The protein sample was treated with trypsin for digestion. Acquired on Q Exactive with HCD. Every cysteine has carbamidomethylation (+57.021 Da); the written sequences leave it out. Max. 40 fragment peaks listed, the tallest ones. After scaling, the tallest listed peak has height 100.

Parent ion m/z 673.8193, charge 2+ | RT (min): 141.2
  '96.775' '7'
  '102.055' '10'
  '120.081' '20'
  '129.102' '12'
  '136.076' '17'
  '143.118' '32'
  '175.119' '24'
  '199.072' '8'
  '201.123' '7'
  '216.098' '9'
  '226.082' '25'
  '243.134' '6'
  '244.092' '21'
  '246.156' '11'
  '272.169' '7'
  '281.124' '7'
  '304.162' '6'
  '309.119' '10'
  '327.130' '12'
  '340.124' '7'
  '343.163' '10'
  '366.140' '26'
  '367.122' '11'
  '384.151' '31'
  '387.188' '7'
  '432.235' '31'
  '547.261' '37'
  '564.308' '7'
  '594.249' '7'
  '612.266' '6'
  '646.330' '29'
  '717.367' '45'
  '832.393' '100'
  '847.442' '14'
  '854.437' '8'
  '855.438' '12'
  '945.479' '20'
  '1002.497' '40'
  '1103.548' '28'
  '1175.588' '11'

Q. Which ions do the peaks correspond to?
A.
y1+ +R 175.119
y2+ +A 246.156
y3+ +W 432.235
y4+ +D 547.261
y5+ +V 646.330
y6+ +A 717.367
y7+ +D 832.393
y8+ +L 945.479
y9+ +G 1002.497
y10+ +T 1103.548
b2+ +EN 244.092
b2-H2O+ 226.082
b3-H2O+ 327.130
b4-H2O+ 384.151
b6-H2O+ 612.266
a1+ 102.055
a2+ 216.098
int. TGLD 387.188

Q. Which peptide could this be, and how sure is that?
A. ENTGLDAVDWAR
ID confidence: 99%
Other possibilities: -

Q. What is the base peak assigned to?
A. The m/z 832.393 peak is y7+, meaning the last 7 residues (DAVDWAR), charge 1+.

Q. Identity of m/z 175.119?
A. The peak at m/z 175.119 comes from y1+, that is, the last residue (R), charge 1+.